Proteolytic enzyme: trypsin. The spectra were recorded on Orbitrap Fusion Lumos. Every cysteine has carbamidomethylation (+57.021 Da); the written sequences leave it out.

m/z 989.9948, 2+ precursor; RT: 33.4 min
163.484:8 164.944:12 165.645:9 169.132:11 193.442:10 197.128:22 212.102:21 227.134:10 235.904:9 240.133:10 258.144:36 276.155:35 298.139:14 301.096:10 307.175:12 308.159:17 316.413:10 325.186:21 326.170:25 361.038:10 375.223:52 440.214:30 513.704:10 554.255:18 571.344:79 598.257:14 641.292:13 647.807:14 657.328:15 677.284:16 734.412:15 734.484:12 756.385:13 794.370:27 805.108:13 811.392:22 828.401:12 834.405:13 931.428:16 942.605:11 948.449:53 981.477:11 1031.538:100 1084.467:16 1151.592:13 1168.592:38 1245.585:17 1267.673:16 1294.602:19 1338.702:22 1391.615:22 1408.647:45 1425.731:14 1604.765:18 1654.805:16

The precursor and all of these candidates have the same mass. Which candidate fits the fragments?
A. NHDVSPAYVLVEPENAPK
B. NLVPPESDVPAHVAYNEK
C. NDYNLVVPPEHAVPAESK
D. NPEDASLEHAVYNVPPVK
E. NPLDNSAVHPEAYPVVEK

The peptide is NPLDNSAVHPEAYPVVEK (E). Matching b and y ions: 0 for A, 1 for B, 0 for C, 1 for D and 20 for E.

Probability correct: 0.99
Assignments:
169.132 internal PV-CO
197.128 internal PV
212.102 b2
258.144 y2-H2O
276.155 y2
298.139 internal PEA
307.175 b3-H2O
308.159 b3-NH3
325.186 b3
326.170 internal PLD
375.223 y3
440.214 b4
554.255 b5
571.344 y5
641.292 b6
734.412 y6
794.370 b8-NH3
811.392 b8
931.428 b9-NH3
948.449 b9
981.477 p-NH3++
1031.538 y9
1168.592 y10
1245.585 b12
1267.673 y11
1338.702 y12
1391.615 b13-NH3
1408.647 b13
1425.731 y13
1604.765 b15
1654.805 y15